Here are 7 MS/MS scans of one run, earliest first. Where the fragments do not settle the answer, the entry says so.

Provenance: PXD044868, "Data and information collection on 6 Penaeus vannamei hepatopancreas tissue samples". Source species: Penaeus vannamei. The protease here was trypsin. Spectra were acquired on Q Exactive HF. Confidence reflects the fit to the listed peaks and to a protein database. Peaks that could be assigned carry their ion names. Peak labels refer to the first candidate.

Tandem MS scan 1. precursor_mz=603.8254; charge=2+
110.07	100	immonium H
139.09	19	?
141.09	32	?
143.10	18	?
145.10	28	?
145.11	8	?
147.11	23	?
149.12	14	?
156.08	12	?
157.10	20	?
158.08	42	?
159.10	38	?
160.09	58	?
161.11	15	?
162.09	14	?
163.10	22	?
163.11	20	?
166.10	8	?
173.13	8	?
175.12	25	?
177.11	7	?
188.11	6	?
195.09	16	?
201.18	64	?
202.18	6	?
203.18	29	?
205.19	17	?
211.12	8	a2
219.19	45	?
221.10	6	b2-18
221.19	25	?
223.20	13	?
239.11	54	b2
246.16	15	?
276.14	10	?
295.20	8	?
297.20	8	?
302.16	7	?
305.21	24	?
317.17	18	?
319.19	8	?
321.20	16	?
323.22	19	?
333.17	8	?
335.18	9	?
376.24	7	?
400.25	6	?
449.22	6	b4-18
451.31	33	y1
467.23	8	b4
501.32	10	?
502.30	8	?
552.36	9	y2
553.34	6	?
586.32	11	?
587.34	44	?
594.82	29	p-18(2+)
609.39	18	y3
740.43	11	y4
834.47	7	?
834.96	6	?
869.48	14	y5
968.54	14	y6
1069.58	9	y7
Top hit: HTVEMGTK[iTRAQ8plex]
How sure: 99%
Modifications: an iTRAQ 8-plex tag on K8; Chemical formula: C44[13C]7H87N14[15N]O16S; Precursor error: -1.5 ppm; Bond coverage: 7 of 7; Neutral mass: 1205.636 Da; Order not fixed by the main ion series: none

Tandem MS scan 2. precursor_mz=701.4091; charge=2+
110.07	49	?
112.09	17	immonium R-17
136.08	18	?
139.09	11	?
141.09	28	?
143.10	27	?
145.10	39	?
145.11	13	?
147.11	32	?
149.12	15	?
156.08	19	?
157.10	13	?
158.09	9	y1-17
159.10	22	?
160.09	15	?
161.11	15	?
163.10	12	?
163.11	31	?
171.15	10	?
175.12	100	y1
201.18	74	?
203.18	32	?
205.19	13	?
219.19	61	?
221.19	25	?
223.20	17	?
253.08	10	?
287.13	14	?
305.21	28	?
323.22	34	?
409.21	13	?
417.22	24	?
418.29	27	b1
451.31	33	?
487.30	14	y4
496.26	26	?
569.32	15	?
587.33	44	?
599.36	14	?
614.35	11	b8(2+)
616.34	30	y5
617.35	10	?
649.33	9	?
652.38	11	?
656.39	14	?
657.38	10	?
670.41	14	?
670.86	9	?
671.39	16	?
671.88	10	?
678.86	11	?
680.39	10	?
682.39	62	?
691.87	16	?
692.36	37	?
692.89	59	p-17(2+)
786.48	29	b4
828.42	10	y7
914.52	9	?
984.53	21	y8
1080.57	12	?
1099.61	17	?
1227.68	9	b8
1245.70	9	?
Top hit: [iTRAQ8plex]-IRPDEALQR
How sure: 95%
Modifications: an iTRAQ 8-plex tag on the N-terminus; Chemical formula: C53[13C]7H104N19[15N]O18; Precursor error: -0.4 ppm; Bond coverage: 5 of 8; Neutral mass: 1400.804 Da; Peptide ends: one end was not made by the enzyme; Order not fixed by the main ion series: P3-D4, A6-Q8

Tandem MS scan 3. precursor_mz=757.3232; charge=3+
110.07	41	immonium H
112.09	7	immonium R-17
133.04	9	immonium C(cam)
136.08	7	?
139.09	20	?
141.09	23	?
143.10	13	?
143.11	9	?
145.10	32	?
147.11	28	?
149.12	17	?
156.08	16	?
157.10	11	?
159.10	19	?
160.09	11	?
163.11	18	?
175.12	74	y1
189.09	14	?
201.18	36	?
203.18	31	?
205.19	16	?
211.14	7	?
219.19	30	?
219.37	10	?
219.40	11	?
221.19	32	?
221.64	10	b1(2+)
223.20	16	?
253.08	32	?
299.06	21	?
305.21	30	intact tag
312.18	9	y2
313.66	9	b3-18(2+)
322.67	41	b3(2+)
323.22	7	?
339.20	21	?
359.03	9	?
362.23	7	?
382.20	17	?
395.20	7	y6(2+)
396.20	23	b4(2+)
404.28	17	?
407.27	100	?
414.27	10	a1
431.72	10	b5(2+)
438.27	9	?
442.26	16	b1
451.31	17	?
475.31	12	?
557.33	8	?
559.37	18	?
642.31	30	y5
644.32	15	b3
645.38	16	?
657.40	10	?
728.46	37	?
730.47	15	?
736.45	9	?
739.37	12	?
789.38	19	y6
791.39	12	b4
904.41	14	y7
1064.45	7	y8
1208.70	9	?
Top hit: [iTRAQ8plex]-HSDFANDDC[Carbamidomethyl]DFGC[Carbamidomethyl]LHR
How sure: 99%
Modifications: an iTRAQ 8-plex tag on the N-terminus, carbamidomethylation on C9 and carbamidomethylation on C13; Chemical formula: C87[13C]7H136N29[15N]O32S2; Precursor error: -4.7 ppm; Bond coverage: 10 of 15; Neutral mass: 2268.948 Da; Peptide ends: one end was not made by the enzyme; Order not fixed by the main ion series: S2-D3, N6-D8, G12-L14

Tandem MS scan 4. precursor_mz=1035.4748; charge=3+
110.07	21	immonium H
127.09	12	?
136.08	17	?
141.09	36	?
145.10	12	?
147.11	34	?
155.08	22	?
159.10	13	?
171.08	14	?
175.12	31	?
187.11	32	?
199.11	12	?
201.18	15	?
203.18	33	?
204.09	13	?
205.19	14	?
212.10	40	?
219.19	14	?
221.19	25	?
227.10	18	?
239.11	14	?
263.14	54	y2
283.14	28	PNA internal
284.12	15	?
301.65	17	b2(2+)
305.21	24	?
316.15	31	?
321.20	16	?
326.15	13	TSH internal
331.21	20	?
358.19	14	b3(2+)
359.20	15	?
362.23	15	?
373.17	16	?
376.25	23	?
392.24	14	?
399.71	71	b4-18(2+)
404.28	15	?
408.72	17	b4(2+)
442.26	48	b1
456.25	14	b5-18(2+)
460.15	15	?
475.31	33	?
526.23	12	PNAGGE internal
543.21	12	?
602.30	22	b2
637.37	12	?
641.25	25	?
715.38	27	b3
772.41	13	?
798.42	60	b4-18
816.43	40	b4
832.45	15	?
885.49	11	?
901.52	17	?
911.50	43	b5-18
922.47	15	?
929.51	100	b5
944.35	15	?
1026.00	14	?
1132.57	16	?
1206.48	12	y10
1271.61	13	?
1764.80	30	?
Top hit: [iTRAQ8plex]-HC[Carbamidomethyl]ITIPNAGGEDETVNQC[Carbamidomethyl]DTSHTPF
How sure: 90%
Modifications: an iTRAQ 8-plex tag on the N-terminus, carbamidomethylation on C2 and carbamidomethylation on C18; Chemical formula: C122[13C]7H198N37[15N]O47S2; Precursor error: +3.5 ppm; Bond coverage: 7 of 24; Neutral mass: 3103.403 Da; Peptide ends: one end was not made by the enzyme; Order not fixed by the main ion series: P6-V15, N16-T23, P24-F25

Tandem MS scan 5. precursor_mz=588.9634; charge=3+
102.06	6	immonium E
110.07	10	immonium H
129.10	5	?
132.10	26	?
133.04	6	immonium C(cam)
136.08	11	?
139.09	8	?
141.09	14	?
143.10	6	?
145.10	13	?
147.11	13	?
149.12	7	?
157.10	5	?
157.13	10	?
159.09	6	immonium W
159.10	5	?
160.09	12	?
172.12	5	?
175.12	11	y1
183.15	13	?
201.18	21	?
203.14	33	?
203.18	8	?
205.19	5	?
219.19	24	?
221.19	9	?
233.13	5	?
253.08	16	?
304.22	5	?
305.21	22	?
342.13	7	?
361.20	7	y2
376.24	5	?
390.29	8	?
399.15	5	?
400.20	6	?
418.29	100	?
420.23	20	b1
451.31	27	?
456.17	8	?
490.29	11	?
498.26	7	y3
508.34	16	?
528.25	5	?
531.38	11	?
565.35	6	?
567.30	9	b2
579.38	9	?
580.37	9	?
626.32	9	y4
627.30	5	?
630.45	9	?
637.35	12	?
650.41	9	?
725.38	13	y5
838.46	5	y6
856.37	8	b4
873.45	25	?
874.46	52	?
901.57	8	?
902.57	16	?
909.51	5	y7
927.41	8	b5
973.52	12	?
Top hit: [iTRAQ8plex]-DFC[Carbamidomethyl]EAIVQHWR
How sure: 90%
Modifications: an iTRAQ 8-plex tag on the N-terminus and carbamidomethylation on C3; Chemical formula: C72[13C]7H117N22[15N]O21S; Precursor error: -2.1 ppm; Bond coverage: 9 of 10; Neutral mass: 1763.868 Da; Peptide ends: one end was not made by the enzyme; Order not fixed by the main ion series: C3-E4

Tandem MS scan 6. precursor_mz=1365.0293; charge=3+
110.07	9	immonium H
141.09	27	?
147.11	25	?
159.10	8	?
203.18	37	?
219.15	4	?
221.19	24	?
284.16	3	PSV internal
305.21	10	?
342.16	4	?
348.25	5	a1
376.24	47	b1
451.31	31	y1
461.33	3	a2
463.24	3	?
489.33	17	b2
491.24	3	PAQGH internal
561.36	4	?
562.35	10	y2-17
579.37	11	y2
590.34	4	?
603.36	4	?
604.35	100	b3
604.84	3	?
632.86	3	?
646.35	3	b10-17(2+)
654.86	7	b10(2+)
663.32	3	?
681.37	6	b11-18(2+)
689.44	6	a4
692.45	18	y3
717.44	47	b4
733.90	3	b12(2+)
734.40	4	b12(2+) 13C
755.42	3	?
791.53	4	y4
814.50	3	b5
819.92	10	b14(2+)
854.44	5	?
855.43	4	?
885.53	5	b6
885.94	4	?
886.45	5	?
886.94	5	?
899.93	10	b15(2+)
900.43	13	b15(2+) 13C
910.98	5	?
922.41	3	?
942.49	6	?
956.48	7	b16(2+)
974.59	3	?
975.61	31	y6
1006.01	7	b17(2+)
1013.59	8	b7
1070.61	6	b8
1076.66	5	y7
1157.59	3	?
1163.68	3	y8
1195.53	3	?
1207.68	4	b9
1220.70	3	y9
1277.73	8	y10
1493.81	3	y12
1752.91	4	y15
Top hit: [iTRAQ8plex]-AIDIPAQGHTASGDC[Carbamidomethyl]IVSGWGTTSEGGSTPSVLQK[iTRAQ8plex]
How sure: 75%
Next best: something else - 25%
Neutral mass: 4092.066 Da

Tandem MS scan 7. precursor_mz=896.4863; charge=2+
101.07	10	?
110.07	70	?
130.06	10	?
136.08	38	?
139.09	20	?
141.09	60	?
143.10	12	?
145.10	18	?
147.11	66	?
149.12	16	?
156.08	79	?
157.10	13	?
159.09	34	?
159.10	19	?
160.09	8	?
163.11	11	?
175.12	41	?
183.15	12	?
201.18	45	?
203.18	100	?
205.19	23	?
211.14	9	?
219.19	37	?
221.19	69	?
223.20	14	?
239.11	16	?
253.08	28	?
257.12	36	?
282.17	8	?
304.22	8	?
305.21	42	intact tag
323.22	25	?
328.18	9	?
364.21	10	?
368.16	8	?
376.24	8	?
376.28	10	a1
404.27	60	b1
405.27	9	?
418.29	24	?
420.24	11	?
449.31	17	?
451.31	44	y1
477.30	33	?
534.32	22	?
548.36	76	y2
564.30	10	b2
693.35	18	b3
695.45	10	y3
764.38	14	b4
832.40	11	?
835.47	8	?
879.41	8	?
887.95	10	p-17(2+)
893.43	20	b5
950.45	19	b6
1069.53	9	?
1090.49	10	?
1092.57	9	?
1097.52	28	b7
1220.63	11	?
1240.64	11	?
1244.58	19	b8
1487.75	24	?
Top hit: [iTRAQ8plex]-VC[Carbamidomethyl]EAEGFFPK[iTRAQ8plex]
How sure: 99%
Modifications: an iTRAQ 8-plex tag on the N-terminus, carbamidomethylation on C2 and an iTRAQ 8-plex tag on K10; Chemical formula: C68[13C]14H126N18[15N]2O22S; Precursor error: +5.2 ppm; Bond coverage: 9 of 9; Neutral mass: 1790.958 Da; Peptide ends: one end was not made by the enzyme; Order not fixed by the main ion series: none